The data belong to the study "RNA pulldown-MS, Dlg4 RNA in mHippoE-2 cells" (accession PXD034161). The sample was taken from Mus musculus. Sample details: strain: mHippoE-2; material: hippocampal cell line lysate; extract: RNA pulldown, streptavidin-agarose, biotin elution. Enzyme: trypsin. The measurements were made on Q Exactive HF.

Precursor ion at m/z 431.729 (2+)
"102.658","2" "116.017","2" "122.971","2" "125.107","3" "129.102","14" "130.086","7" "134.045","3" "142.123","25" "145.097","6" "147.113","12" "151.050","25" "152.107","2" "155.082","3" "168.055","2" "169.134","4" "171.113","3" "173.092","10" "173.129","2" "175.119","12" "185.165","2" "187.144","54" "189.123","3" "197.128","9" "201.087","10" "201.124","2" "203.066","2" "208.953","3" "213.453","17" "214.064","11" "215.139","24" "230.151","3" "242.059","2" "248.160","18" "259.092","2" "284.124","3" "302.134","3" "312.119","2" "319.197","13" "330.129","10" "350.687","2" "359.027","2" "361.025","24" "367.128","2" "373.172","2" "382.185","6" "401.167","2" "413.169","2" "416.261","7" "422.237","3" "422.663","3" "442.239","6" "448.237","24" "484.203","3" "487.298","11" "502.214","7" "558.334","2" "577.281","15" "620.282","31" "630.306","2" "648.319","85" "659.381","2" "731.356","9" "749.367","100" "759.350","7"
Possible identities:
- ITAEEATK (confidence 99%)
Mods: none
Chemical formula: C36H63N9O15
Calculated monoisotopic mass: 861.4444 Da
Bond coverage: 7 of 7
Fragment matches:
  147.113 y1
  248.160 y2
  319.197 y3
  448.237 y4
  577.281 y5
  648.319 y6
  749.367 y7
  215.139 b2
  129.102 y1-H2O
  130.086 y1-NH3
  230.151 y2-H2O
  630.306 y6-H2O
  731.356 y7-H2O
  197.128 b2-H2O
  187.144 a2
  145.097 int(TA-CO)
  155.082 int(TA-H2O)
  173.092 int(TA)
  201.087 int(AE)
  259.092 int(EE)
  284.124 int(TAE-H2O)
  302.134 int(TAE)
  312.119 int(AEE-H2O)
  330.129 int(AEE)
  401.167 int(AEEA)